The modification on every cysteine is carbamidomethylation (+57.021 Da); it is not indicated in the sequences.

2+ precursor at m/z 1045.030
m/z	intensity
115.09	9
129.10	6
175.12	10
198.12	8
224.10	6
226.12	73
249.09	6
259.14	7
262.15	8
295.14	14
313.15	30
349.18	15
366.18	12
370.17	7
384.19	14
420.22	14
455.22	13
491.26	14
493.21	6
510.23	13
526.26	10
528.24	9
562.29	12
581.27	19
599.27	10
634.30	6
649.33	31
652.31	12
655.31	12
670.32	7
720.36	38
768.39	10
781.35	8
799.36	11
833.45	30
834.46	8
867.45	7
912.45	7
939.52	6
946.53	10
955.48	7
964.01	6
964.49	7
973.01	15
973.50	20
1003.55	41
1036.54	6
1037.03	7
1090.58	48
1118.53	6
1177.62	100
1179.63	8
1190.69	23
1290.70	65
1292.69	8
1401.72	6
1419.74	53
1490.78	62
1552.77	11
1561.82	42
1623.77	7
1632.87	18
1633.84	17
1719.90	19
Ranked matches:
  GSPQSAAAELSSGLLASAAASSR | 0.99
Modifications: none; Molecular formula: C85H145N27O34; Bonds covered: 20 of 22; Observed mass: 2088.045 Da; Order not shown by the fragments: G1-S2, P3-Q4
Peaks accounted for: 175.12 y1 | 198.12 internal PQ-CO | 224.10 b3-H2O | 226.12 internal PQ | 262.15 y2 | 295.14 internal SPQ-H2O | 313.15 internal SPQ | 349.18 y3 | 370.17 b4 | 384.19 internal PQSA | 420.22 y4 | 455.22 internal PQSAA | 491.26 y5 | 510.23 b6-H2O | 526.26 internal PQSAAA | 528.24 b6 | 562.29 y6 | 581.27 b7-H2O | 599.27 b7 | 649.33 y7 | 652.31 b8-H2O | 670.32 b8 | 720.36 y8 | 781.35 b9-H2O | 799.36 b9 | 833.45 y9 | 912.45 b10 | 946.53 y10 | 964.01 y21-H2O++ | 964.49 y21-NH3++ | 973.01 y21++ | 1003.55 y11 | 1090.58 y12 | 1177.62 y13 | 1290.70 y14 | 1401.72 y15-H2O | 1419.74 y15 | 1490.78 y16 | 1561.82 y17 | 1632.87 y18 | 1719.90 y19

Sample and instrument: The sample: run type: standard. Fragmented using HCD. Material: synthetic peptides.